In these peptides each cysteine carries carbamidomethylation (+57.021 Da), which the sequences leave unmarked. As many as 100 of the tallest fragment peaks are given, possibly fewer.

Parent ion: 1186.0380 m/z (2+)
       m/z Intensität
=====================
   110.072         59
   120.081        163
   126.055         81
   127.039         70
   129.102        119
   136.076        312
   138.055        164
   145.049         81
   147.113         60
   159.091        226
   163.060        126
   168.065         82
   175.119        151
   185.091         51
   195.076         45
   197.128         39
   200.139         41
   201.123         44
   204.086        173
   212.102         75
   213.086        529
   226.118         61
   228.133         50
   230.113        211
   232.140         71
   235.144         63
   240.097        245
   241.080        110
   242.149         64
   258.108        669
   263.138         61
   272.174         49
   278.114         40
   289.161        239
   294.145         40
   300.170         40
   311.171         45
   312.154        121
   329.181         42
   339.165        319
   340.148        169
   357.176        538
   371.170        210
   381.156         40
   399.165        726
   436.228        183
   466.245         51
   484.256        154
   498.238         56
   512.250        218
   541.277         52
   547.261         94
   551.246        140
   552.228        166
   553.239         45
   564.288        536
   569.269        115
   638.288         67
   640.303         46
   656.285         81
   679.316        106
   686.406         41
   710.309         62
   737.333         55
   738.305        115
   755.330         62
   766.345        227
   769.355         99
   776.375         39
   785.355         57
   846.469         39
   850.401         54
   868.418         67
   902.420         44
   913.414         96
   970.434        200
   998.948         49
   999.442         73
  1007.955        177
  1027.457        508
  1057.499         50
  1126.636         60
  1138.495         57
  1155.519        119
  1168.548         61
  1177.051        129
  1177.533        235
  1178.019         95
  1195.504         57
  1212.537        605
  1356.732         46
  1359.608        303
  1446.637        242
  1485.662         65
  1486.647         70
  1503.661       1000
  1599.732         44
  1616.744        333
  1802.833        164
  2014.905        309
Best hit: QEVPDWLGSFGQGGFSDQFGGR
Reliability: confident
Mods: none; Molecular formula: C106H147N29O34; Mass error: -2.1 ppm; Intensity explained: 75%; Organism: Tenebrio molitor; Residues the ladder does not order: Q1-E2, P4-D5
Peak labels: y1 = 175.12 | y2 = 232.14 | y3 = 289.16 | y4 = 436.23 | y5 = 564.29 | y6 = 679.32 | y7 = 766.35 | y8 = 913.41 | y9 = 970.43 | y10 = 1027.46 | y11 = 1155.52 | y12 = 1212.54 | y13 = 1359.61 | y14 = 1446.64 | y15 = 1503.66 | y16 = 1616.74 | y17 = 1802.83 | y19 = 2014.91 | y19^2+ = 1007.96 | b2 = 258.11 | b3 = 357.18 | b6 = 755.33 | b7 = 868.42 | y5-NH3 = 547.26 | y11-NH3 = 1138.50 | y12-NH3 = 1195.50 | y15-H2O = 1485.66 | y19-H2O^2+ = 998.95 | y19-NH3^2+ = 999.44 | b2-H2O = 240.10 | b2-NH3 = 241.08 | b3-H2O = 339.17 | b3-NH3 = 340.15 | b5-H2O = 551.25 | b5-NH3 = 552.23 | b6-NH3 = 738.31 | b7-H2O = 850.40 | a2 = 230.11 | a3 = 329.18 | precursor-NH3^2+ = 1177.53 | internal PD-CO = 185.09 | internal VP = 197.13 | internal PD = 213.09 | internal WL-CO = 272.17 | internal WL = 300.17 | internal VPD = 312.15 | internal PDW = 399.17 | internal PDWL = 512.25 | internal PDWLG = 569.27 | F immonium = 120.08 | W immonium = 159.09

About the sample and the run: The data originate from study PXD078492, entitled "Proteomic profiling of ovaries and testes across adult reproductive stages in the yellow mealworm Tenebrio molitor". The origin of the sample is Tenebrio molitor. Experimental condition: material: ovary; time: 1 days post-eclosion. The sample was digested using trypsin. Mass spectrometer: Q Exactive HF. Fragmentation method: HCD.